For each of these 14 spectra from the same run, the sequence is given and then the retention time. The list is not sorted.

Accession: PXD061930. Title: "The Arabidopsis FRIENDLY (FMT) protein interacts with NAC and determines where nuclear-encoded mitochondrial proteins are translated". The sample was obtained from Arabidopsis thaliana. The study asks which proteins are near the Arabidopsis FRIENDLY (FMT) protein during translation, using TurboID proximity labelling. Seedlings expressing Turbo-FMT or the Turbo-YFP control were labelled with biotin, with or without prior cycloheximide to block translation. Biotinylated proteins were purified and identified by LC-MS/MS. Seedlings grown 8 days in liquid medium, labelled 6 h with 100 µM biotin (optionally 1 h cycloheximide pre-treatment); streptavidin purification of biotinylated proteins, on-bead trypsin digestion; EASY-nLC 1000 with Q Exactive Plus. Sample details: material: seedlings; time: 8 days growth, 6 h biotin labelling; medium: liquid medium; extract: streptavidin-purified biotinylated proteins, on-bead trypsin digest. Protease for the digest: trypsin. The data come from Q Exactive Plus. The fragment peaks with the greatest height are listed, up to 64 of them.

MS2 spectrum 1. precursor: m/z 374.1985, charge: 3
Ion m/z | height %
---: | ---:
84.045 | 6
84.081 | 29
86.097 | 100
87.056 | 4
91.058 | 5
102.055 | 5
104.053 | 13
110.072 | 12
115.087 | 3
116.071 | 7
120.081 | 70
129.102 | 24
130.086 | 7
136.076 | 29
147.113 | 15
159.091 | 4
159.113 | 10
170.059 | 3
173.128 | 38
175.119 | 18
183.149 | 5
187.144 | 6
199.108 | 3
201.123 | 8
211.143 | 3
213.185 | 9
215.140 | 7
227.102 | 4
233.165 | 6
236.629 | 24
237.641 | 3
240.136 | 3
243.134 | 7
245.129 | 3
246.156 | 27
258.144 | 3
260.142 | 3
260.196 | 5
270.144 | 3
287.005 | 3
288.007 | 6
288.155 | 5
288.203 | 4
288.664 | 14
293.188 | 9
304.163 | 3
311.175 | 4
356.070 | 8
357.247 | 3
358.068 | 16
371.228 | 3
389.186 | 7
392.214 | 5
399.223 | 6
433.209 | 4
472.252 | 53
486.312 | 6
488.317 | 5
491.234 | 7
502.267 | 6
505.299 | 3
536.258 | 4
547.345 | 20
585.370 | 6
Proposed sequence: MKEIFPEAR
Match probability: 0.98
Peak annotations:
- immonium E-H2O, 84.05
- immonium K-NH3, 84.08
- immonium L/I, 86.10
- immonium E, 102.06
- immonium M, 104.05
- immonium F, 120.08
- y1, 175.12
- internal-PE-CO, 199.11
- internal-EI-CO, 215.14
- internal-PE, 227.10
- y4²⁺, 236.63
- internal-KE-H2O, 240.14
- internal-EI, 243.13
- internal-FP, 245.13
- y2, 246.16
- internal-KE, 258.14
- b2, 260.14
- internal-KEI, 371.23
- b3, 389.19
- y4, 472.25
- b4, 502.27
Eluted at 64.6 min

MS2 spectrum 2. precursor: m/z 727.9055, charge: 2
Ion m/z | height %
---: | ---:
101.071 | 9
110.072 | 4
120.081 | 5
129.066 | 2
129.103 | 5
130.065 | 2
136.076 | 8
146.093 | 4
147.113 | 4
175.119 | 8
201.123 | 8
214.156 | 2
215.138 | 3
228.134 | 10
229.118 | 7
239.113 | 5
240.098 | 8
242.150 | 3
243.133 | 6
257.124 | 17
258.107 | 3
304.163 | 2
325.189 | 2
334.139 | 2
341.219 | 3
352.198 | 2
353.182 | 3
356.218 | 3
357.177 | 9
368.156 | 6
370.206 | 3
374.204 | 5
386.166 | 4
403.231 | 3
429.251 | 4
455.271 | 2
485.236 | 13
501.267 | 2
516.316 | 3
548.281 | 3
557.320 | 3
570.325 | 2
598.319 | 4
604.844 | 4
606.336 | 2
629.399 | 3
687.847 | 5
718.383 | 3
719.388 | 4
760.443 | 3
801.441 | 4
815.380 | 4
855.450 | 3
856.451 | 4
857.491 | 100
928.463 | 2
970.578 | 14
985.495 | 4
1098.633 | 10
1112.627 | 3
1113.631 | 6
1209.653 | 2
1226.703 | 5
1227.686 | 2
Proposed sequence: VEQQIPMLLVER
Match probability: 0.99
Peak annotations:
- immonium Q, 101.07
- y1, 175.12
- a2, 201.12
- internal-QI-CO, 214.16
- b2, 229.12
- internal-EQ-H2O, 240.10
- internal-QI, 242.15
- internal-QQ, 257.12
- internal-EQ, 258.11
- y2, 304.16
- b3, 357.18
- internal-EQQ-H2O, 368.16
- internal-QQI, 370.21
- internal-EQQ, 386.17
- y3, 403.23
- y7²⁺, 429.25
- internal-IPML, 455.27
- b4, 485.24
- y4, 516.32
- a5, 570.33
- b5, 598.32
- y10-H2O²⁺, 604.84
- y5, 629.40
- p-NH3²⁺, 719.39
- y6, 760.44
- y7, 857.49
- y8, 970.58
- y9, 1098.63
- y10, 1226.70
Eluted at 114.6 min

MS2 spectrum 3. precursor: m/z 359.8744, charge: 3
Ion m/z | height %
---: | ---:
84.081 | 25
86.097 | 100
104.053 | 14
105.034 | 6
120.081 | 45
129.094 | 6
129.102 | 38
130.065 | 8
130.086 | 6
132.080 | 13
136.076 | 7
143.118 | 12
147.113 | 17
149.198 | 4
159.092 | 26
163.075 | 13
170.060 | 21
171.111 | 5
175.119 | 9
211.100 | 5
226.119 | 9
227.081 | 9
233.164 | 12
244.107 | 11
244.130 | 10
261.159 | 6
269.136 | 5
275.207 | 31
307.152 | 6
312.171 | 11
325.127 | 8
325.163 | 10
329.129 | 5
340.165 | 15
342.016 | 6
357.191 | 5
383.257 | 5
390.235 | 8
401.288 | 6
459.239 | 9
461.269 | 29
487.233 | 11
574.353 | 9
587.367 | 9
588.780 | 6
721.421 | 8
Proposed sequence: WGLFIADKK
Match probability: 0.99
Peak annotations:
- immonium K-NH3, 84.08
- immonium L/I, 86.10
- immonium F, 120.08
- y1-H2O, 129.10
- y1-NH3, 130.09
- internal-GL-CO, 143.12
- y1, 147.11
- immonium W, 159.09
- internal-GL, 171.11
- internal-LF-CO, 233.16
- b2, 244.11
- internal-DK, 244.13
- internal-LF, 261.16
- y2, 275.21
- b3, 357.19
- y3, 390.24
- y4, 461.27
- y5, 574.35
- y6, 721.42
Eluted at 92.8 min

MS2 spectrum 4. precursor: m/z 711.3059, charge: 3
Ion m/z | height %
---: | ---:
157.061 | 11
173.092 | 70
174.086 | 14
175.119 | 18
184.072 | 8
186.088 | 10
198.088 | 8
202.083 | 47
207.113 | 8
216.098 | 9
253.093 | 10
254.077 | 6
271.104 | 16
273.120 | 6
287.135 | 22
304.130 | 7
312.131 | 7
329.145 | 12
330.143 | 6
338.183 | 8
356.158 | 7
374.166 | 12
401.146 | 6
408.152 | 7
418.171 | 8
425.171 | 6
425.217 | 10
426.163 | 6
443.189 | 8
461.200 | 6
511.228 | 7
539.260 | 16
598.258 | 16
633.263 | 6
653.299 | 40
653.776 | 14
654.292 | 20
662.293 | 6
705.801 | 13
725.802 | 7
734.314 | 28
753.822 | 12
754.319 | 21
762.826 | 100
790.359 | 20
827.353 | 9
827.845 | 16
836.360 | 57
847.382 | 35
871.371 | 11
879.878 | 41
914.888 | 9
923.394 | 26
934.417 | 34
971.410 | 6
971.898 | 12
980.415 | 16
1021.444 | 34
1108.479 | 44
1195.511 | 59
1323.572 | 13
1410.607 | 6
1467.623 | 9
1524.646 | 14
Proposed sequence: TANSSFGGSQSSSSGHNNSYR
Match probability: 0.99
Peak annotations:
- b2, 173.09
- internal-NS-CO, 174.09
- y1, 175.12
- internal-NS-H2O, 184.07
- internal-AN, 186.09
- internal-SQ-H2O, 198.09
- internal-NS, 202.08
- internal-SQ, 216.10
- internal-ANS, 273.12
- b3, 287.14
- internal-GGSQ, 330.14
- y2, 338.18
- b4-H2O, 356.16
- b4, 374.17
- y3, 425.22
- b5-H2O, 443.19
- b5, 461.20
- y9²⁺, 511.23
- y4, 539.26
- y11²⁺, 598.26
- y5, 653.30
- y12-NH3²⁺, 653.78
- y12²⁺, 662.29
- y13²⁺, 705.80
- y14-NH3²⁺, 725.80
- y14²⁺, 734.31
- y15-H2O²⁺, 753.82
- y15-NH3²⁺, 754.32
- y15²⁺, 762.83
- y6, 790.36
- y16-H2O²⁺, 827.35
- y16-NH3²⁺, 827.85
- y16²⁺, 836.36
- y7, 847.38
- y17-NH3²⁺, 871.37
- y17²⁺, 879.88
- y18²⁺, 923.39
- y8, 934.42
- y19-H2O²⁺, 971.41
- y19-NH3²⁺, 971.90
- y19²⁺, 980.42
- y9, 1021.44
- y10, 1108.48
- y11, 1195.51
- y12, 1323.57
- y13, 1410.61
- y14, 1467.62
- y15, 1524.65
Eluted at 37.8 min

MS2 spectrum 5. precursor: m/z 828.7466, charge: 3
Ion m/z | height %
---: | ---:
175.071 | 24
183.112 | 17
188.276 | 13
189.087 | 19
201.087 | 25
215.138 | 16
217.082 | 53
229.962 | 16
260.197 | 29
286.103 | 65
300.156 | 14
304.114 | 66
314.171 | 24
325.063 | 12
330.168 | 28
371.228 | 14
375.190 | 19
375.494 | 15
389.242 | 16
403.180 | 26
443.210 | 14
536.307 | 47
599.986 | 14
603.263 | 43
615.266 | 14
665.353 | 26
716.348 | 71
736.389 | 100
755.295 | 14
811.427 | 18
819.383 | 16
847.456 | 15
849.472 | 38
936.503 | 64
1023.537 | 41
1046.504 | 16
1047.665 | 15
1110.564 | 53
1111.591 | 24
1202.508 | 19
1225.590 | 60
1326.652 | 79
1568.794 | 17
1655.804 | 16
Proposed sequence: SSEVEALISEITDSSSIAEFELK
Match probability: 0.99
Peak annotations:
- b2, 175.07
- internal-SE-CO, 189.09
- internal-EA, 201.09
- internal-IT, 215.14
- internal-SE, 217.08
- y2, 260.20
- b3-H2O, 286.10
- internal-VEA, 300.16
- b3, 304.11
- internal-EAL, 314.17
- internal-ISE, 330.17
- y3-H2O, 371.23
- a4, 375.19
- y3, 389.24
- b4, 403.18
- y4, 536.31
- b6, 603.26
- y5, 665.35
- b7, 716.35
- y6, 736.39
- b8-H2O, 811.43
- y7, 849.47
- y8, 936.50
- y9, 1023.54
- y10, 1110.56
- y11, 1225.59
- y12, 1326.65
- y15, 1655.80
Eluted at 148.2 min

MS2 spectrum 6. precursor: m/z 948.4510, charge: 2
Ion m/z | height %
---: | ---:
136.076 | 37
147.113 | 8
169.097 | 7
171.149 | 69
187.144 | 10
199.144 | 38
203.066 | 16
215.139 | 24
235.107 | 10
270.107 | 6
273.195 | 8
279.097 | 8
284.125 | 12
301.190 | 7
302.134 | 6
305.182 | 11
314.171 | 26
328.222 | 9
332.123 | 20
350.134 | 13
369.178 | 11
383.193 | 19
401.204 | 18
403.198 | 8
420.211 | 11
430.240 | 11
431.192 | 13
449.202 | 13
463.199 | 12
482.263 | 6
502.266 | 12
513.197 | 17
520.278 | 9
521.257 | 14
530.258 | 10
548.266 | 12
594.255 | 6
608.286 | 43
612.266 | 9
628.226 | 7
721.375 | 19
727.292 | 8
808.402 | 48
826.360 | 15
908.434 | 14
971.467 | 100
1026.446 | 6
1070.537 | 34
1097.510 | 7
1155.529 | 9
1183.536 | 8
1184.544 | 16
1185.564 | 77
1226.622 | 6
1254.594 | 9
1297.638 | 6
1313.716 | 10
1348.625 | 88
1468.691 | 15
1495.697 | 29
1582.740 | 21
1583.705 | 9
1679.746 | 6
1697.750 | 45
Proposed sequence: VVDSFYDVYSLSTDSAK
Match probability: 0.99
Peak annotations:
- immonium Y, 136.08
- y1, 147.11
- a2, 171.15
- b2, 199.14
- internal-DS, 203.07
- internal-SF, 235.11
- internal-YD, 279.10
- internal-VDS-H2O, 284.13
- internal-VDS, 302.13
- y3, 305.18
- b3, 314.17
- internal-DSF-H2O, 332.12
- internal-DSF, 350.13
- b4-H2O, 383.19
- b4, 401.20
- y4, 420.21
- internal-VDSF, 449.20
- internal-DSFY, 513.20
- a5, 520.28
- y5, 521.26
- b5-H2O, 530.26
- b5, 548.27
- y6, 608.29
- y7, 721.38
- y8, 808.40
- b7, 826.36
- y9, 971.47
- y10, 1070.54
- y11, 1185.56
- y12, 1348.63
- y13, 1495.70
- y14, 1582.74
- y15-H2O, 1679.75
- y15, 1697.75
Eluted at 124.4 min

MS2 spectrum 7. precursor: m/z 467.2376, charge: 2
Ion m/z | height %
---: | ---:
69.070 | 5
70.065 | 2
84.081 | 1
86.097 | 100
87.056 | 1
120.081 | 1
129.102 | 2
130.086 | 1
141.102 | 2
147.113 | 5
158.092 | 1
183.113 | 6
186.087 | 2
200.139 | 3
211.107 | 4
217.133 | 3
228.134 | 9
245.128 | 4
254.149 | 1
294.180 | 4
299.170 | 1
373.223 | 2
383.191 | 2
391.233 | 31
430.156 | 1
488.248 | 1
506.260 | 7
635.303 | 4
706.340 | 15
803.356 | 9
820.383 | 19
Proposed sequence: INAEDPFK
Match probability: 0.99
Peak annotations:
- immonium P, 70.07
- immonium K-NH3, 84.08
- immonium L/I, 86.10
- immonium N, 87.06
- immonium F, 120.08
- y1-H2O, 129.10
- y1-NH3, 130.09
- y1, 147.11
- internal-NA-CO, 158.09
- internal-NA, 186.09
- a2, 200.14
- b2-NH3, 211.11
- internal-PF-CO, 217.13
- b2, 228.13
- internal-PF, 245.13
- y2, 294.18
- b3, 299.17
- y3-H2O, 373.22
- y3, 391.23
- internal-NAED, 430.16
- y4-H2O, 488.25
- y4, 506.26
- y5, 635.30
- y6, 706.34
- y7-NH3, 803.36
- y7, 820.38
Eluted at 72.5 min

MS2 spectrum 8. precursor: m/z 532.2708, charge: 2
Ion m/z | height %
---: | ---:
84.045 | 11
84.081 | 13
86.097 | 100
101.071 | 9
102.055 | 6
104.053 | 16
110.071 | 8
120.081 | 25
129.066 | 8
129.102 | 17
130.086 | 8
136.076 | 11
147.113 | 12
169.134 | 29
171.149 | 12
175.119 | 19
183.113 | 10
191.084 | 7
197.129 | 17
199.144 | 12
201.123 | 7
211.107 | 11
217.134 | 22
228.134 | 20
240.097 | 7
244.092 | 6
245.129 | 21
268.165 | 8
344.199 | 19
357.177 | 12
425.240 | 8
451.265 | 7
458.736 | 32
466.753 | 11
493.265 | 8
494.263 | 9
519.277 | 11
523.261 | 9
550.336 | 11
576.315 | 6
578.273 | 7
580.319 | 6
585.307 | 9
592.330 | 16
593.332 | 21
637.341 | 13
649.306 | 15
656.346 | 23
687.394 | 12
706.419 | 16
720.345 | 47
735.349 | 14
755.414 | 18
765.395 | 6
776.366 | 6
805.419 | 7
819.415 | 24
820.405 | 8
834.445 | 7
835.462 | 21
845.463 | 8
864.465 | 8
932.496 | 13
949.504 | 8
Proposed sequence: FPVAAQM[+15.9949]QR
Match probability: 0.99
Peak annotations:
- immonium Q-NH3, 84.05
- immonium Q, 101.07
- immonium M, 104.05
- immonium F, 120.08
- y1, 175.12
- a2, 217.13
- b2, 245.13
- internal-PVA, 268.17
- b3, 344.20
- y8²⁺, 458.74
- p-H2O²⁺, 523.26
- y4, 578.27
- y5-CH4SO, 585.31
- y5, 649.31
- y6-CH4SO, 656.35
- y6, 720.35
- y7-CH4SO, 755.41
- y7, 819.42
Eluted at 47.3 min

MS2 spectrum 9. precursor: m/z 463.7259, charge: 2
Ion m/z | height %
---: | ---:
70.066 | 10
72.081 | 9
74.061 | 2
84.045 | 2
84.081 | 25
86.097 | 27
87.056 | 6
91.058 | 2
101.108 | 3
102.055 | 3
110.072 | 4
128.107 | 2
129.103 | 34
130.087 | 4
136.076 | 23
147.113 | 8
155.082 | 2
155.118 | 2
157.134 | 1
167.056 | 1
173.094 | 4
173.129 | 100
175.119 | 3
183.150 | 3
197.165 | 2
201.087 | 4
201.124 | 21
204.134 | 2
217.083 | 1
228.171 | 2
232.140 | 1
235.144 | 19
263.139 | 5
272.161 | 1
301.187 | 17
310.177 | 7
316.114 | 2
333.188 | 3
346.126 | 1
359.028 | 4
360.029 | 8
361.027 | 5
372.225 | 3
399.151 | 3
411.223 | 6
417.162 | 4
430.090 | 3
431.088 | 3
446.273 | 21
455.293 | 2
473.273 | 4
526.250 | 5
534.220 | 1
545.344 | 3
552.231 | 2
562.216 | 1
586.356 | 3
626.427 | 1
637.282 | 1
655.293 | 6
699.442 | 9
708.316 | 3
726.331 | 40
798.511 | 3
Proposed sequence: SLAEDTYK
Match probability: 0.99
Peak annotations:
- immonium T, 74.06
- immonium E-H2O, 84.05
- immonium K-NH3, 84.08
- immonium L/I, 86.10
- immonium K, 101.11
- immonium E, 102.06
- y1-H2O, 129.10
- y1-NH3, 130.09
- immonium Y, 136.08
- y1, 147.11
- a2, 173.13
- internal-AE, 201.09
- b2, 201.12
- internal-DT, 217.08
- b3, 272.16
- y2, 310.18
- internal-AED, 316.11
- internal-EDT, 346.13
- y3, 411.22
- internal-AEDT, 417.16
- y4, 526.25
- y5-H2O, 637.28
- y5, 655.29
- y6-H2O, 708.32
- y6, 726.33
Eluted at 42.4 min

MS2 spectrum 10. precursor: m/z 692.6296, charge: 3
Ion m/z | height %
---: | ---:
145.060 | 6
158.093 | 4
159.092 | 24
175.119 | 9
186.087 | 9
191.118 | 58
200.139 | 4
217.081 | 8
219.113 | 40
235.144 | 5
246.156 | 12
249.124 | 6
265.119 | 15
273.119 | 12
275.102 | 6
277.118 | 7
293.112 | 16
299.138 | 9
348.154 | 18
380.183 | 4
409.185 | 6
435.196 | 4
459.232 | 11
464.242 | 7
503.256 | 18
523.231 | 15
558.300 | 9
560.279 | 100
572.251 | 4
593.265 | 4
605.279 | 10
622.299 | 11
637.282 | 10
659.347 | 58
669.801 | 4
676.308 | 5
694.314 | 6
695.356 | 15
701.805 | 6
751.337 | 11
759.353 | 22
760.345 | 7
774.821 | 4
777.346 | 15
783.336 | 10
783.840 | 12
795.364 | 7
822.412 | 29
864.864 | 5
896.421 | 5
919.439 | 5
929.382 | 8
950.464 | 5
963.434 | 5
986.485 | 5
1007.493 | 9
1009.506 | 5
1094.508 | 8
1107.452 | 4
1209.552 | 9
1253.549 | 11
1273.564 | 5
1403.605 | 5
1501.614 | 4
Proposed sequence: AFEYYEGDDNLHVNSM[+15.9949]R
Match probability: 0.99
Peak annotations:
- y1-NH3, 158.09
- y1, 175.12
- a2, 191.12
- b2, 219.11
- b3, 348.15
- y6²⁺, 380.18
- y3, 409.19
- y4-CH4SO, 459.23
- y4, 523.23
- y5-CH4SO, 558.30
- y5-NH3, 605.28
- y5, 622.30
- y11²⁺, 637.28
- y12-CH4SO²⁺, 669.80
- y6-CH4SO, 695.36
- y12²⁺, 701.81
- y13-CH4SO²⁺, 751.34
- y6, 759.35
- y13-NH3²⁺, 774.82
- b13²⁺, 777.35
- y13²⁺, 783.34
- y13²⁺ iso1, 783.84
- y14²⁺, 864.86
- y15²⁺, 929.38
- y8, 986.49
- y11, 1273.56
Eluted at 85.0 min

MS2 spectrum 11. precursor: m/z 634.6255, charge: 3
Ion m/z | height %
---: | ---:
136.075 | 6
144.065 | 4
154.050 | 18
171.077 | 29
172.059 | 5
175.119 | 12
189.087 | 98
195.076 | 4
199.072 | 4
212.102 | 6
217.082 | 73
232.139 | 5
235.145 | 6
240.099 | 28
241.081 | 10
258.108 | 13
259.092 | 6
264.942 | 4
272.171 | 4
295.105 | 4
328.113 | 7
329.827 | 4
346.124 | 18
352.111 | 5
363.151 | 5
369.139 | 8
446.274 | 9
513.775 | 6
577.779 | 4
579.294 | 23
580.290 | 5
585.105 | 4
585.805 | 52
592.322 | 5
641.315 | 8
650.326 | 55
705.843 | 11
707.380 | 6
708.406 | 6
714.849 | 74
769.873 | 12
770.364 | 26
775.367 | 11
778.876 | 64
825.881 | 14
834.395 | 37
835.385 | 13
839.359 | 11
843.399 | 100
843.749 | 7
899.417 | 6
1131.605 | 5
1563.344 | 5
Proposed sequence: SEEQEEGSYRKPSYGR
Match probability: 0.99
Peak annotations:
- immonium Y, 136.08
- y1, 175.12
- a2, 189.09
- b2-H2O, 199.07
- b2, 217.08
- y2, 232.14
- internal-EQ-H2O, 240.10
- internal-EE-H2O, 241.08
- internal-EQ, 258.11
- internal-EE, 259.09
- b3-H2O, 328.11
- b3, 346.12
- y8²⁺, 513.78
- y5, 579.29
- y10²⁺, 585.81
- y11-H2O²⁺, 641.32
- y11²⁺, 650.33
- y12-H2O²⁺, 705.84
- y6, 707.38
- y12²⁺, 714.85
- y13-H2O²⁺, 769.87
- y13-NH3²⁺, 770.36
- y13²⁺, 778.88
- y14-H2O²⁺, 834.40
- y14²⁺, 843.40
Eluted at 42.9 min

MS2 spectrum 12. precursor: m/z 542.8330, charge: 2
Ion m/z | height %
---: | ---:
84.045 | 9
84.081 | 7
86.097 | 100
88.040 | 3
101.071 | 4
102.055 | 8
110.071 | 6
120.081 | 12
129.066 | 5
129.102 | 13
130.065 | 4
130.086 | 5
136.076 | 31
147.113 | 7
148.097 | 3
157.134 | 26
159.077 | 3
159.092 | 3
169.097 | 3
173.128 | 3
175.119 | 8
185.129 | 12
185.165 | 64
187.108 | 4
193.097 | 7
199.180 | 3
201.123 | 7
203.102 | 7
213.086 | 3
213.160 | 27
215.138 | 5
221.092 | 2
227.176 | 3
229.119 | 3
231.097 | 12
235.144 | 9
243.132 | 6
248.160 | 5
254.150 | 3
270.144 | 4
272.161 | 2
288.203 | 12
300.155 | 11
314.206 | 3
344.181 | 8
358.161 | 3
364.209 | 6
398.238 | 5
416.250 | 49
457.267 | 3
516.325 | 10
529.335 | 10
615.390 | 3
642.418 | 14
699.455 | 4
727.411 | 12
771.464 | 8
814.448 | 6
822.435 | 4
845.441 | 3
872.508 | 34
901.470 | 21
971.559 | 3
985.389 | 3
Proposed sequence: IVTEILPATK
Match probability: 0.99
Peak annotations:
- immonium E-H2O, 84.05
- immonium K-NH3, 84.08
- immonium L/I, 86.10
- immonium E, 102.06
- y1-H2O, 129.10
- y1-NH3, 130.09
- y1, 147.11
- internal-PA, 169.10
- internal-VT-CO, 173.13
- a2, 185.17
- internal-IL-CO, 199.18
- internal-VT, 201.12
- internal-TE-CO, 203.10
- internal-TE-H2O, 213.09
- b2, 213.16
- internal-EI-CO, 215.14
- internal-IL, 227.18
- internal-TE, 231.10
- internal-EI, 243.13
- y2, 248.16
- internal-PAT, 270.14
- b3, 314.21
- internal-TEI, 344.18
- y4-H2O, 398.24
- y4, 416.25
- internal-TEIL, 457.27
- y5, 529.34
- y6, 642.42
- y7, 771.46
- y8, 872.51
Eluted at 77.3 min

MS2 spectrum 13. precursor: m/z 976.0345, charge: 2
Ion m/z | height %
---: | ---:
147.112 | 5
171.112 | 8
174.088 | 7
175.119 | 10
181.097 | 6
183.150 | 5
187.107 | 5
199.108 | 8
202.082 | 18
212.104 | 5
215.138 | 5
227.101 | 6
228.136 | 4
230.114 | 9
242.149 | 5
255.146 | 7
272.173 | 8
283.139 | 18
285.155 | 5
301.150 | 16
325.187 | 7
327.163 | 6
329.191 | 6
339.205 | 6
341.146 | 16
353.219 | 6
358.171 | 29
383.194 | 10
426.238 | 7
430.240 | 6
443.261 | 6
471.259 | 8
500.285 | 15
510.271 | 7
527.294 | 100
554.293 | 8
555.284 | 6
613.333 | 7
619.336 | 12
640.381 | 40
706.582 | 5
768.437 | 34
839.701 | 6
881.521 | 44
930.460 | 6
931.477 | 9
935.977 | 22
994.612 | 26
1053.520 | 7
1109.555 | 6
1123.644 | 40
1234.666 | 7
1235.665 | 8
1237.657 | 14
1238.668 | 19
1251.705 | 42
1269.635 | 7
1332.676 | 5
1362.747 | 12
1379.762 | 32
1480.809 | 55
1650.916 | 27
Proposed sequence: NSVGLTQQEILQLPTGPR
Match probability: 0.99
Peak annotations:
- internal-GL, 171.11
- a2, 174.09
- y1, 175.12
- internal-PT-H2O, 181.10
- internal-SV, 187.11
- internal-PT, 199.11
- b2, 202.08
- internal-TQ-H2O, 212.10
- internal-LT, 215.14
- internal-TQ, 230.11
- internal-LQ, 242.15
- y2-NH3, 255.15
- y2, 272.17
- b3-H2O, 283.14
- b3, 301.15
- y3, 329.19
- internal-QLP, 339.21
- b4-NH3, 341.15
- b4, 358.17
- y4, 430.24
- a5, 443.26
- b5, 471.26
- y5-NH3, 510.27
- y5, 527.29
- b6-H2O, 554.29
- y6, 640.38
- y7, 768.44
- y8, 881.52
- y9, 994.61
- b10-NH3, 1053.52
- y10, 1123.64
- y11-NH3, 1234.67
- y11-NH3 iso1, 1235.67
- y11, 1251.71
- y12-NH3, 1362.75
- y12, 1379.76
- y13, 1480.81
- y15, 1650.92
Eluted at 116.5 min

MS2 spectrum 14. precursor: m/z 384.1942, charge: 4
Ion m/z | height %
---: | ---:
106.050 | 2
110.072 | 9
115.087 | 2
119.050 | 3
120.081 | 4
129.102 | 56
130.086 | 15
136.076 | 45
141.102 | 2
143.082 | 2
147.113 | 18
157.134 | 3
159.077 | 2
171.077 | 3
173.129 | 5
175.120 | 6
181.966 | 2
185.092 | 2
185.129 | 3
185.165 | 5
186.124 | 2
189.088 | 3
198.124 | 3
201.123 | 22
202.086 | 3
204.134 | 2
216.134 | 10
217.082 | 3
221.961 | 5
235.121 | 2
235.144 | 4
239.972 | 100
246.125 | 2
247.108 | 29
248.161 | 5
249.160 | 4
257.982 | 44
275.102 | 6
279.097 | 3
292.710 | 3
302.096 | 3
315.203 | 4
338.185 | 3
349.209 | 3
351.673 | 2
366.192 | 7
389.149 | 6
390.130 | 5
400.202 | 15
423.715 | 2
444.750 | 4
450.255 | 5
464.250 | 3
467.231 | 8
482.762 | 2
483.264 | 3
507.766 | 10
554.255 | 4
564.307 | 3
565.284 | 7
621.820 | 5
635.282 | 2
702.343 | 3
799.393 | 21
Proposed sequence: QYDISKPHDTTTK
Match probability: 0.99
Peak annotations:
- immonium H, 110.07
- y1-H2O, 129.10
- y1-NH3, 130.09
- immonium Y, 136.08
- y1, 147.11
- y2, 248.16
- b2-NH3, 275.10
- y3, 349.21
- y6²⁺, 351.67
- b3-H2O, 389.15
- b3-NH3, 390.13
- y7²⁺, 400.20
- y4, 450.26
- y8²⁺, 464.25
- y9²⁺, 507.77
- y10²⁺, 564.31
- y5, 565.28
- y11²⁺, 621.82
- y6, 702.34
- y7, 799.39
Eluted at 39.2 min